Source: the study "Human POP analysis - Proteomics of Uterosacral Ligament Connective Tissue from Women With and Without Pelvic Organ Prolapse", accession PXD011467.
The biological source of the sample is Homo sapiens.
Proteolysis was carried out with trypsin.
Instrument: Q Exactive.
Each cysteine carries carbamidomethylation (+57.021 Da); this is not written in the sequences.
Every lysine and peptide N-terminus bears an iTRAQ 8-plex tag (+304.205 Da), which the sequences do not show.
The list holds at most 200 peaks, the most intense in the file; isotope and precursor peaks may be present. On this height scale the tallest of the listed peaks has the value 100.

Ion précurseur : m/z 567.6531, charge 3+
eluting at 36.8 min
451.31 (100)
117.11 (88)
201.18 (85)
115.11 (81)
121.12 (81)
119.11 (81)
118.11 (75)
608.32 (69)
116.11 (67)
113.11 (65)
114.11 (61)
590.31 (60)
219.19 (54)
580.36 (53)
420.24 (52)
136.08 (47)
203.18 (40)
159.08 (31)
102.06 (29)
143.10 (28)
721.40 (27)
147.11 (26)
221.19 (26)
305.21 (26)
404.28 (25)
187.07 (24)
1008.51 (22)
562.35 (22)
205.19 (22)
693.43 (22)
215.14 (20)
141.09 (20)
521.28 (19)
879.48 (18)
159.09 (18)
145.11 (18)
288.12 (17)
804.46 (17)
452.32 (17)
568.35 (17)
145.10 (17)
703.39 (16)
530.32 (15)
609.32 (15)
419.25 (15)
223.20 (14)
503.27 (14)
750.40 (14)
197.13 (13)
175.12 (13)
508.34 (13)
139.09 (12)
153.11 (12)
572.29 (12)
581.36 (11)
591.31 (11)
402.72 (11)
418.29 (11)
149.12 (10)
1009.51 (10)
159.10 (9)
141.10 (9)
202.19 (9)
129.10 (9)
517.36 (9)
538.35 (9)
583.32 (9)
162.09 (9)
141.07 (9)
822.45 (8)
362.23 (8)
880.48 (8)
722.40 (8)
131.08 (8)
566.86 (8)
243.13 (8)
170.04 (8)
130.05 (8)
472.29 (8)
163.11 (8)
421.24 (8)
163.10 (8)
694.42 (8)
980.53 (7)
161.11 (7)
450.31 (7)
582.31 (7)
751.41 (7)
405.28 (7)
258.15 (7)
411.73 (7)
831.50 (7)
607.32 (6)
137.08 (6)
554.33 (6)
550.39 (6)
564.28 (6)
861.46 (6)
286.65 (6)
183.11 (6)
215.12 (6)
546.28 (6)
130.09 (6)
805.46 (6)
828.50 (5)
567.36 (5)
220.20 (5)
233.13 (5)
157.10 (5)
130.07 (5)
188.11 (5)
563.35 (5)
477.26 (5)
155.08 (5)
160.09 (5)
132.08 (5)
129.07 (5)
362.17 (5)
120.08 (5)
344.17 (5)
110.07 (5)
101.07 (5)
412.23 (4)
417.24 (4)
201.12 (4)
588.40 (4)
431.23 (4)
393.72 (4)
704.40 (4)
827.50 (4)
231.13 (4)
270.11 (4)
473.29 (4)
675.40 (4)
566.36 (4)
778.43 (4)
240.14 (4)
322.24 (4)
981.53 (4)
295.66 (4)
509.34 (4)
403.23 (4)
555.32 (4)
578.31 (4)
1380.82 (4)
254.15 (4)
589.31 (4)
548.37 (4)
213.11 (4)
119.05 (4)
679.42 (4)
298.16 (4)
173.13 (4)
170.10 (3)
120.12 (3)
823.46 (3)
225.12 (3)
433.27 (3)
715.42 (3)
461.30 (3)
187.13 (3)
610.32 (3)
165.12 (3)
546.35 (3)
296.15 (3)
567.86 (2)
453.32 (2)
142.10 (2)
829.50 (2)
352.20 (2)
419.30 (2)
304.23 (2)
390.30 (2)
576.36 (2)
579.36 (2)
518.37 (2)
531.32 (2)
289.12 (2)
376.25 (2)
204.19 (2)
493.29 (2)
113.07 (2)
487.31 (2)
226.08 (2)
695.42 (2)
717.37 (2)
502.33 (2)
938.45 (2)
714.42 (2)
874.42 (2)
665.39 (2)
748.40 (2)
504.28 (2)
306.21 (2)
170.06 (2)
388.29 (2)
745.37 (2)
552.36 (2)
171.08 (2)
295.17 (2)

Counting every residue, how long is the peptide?
Number of residues: 10.

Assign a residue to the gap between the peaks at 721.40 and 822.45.
A gap of 101.05 fits threonine (T), residue mass 101.05.

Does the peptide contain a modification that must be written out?
Modifications to report: none.

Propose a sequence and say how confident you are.
1. DTSITGELEK (near certain, 99%)

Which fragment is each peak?
451.31  y1
580.36  y2
420.24  b1
521.28  b2
608.32  b3
721.40  b4
822.45  b5
879.48  b6
1008.51  b7
562.35  y2-18
804.46  y4-18
503.27  b2-18
590.31  b3-18
703.39  b4-18
861.46  b6-18
493.29  a2
270.11  int(TGE-18)
288.12  int(TGE)
102.06  imm(E)
305.21  cleaved tag
113.11  reporter ion
114.11  reporter ion
115.11  reporter ion
116.11  reporter ion
117.11  reporter ion
118.11  reporter ion
119.11  reporter ion
120.12  reporter ion
121.12  reporter ion
289.12  int(TGE) iso1
306.21  cleaved tag iso1
421.24  b1 iso1
452.32  y1 iso1
453.32  y1 iso2
504.28  b2-18 iso1
563.35  y2-18 iso1
581.36  y2 iso1
591.31  b3-18 iso1
609.32  b3 iso1
704.40  b4-18 iso1
722.40  b4 iso1
805.46  y4-18 iso1
880.48  b6 iso1
1009.51  b7 iso1

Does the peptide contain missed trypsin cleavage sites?
None were missed.